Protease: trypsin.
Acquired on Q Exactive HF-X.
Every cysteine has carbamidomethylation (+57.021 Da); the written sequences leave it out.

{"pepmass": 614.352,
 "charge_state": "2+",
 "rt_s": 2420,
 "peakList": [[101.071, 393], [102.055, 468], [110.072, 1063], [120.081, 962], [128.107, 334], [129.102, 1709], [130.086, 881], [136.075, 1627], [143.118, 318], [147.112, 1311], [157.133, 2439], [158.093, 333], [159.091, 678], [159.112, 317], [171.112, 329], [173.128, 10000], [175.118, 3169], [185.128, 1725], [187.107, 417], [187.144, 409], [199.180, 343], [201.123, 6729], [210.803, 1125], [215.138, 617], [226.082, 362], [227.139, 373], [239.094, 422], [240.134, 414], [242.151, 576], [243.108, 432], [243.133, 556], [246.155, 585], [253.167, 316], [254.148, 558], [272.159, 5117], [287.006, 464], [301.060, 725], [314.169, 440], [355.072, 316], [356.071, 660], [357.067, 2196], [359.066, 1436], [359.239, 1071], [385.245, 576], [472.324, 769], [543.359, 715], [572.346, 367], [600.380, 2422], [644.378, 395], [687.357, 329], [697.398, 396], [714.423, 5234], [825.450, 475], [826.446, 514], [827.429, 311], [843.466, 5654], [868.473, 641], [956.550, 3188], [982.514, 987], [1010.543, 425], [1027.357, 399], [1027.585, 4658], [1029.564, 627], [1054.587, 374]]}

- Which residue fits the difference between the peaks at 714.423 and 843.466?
  The match is glutamate (E): gap 129.043, residue mass 129.043.

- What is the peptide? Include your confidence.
  SIALENGAILAR
How sure: 0.90

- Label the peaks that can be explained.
  immonium E (102.055) | int IA-CO (157.133) | y1-NH3 (158.093) | a2 (173.128) | y1 (175.118) | int IA (185.128) | b2 (201.123) | int LE-CO (215.138) | int GAI (242.151) | int NGA (243.108) | int LE (243.133) | y2 (246.155) | b3-H2O (254.148) | b3 (272.159) | int ALE (314.169) | y3 (359.239) | b4 (385.245) | y4 (472.324) | y5 (543.359) | y6 (600.380) | y7-NH3 (697.398) | y7 (714.423) | y8-H2O (825.450) | y8-NH3 (826.446) | y8 (843.466) | y9 (956.550) | y10 (1027.585)

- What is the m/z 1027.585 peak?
  Ion y10 is the peak at m/z 1027.585: the last 10 residues (ALENGAILAR), charge 1+.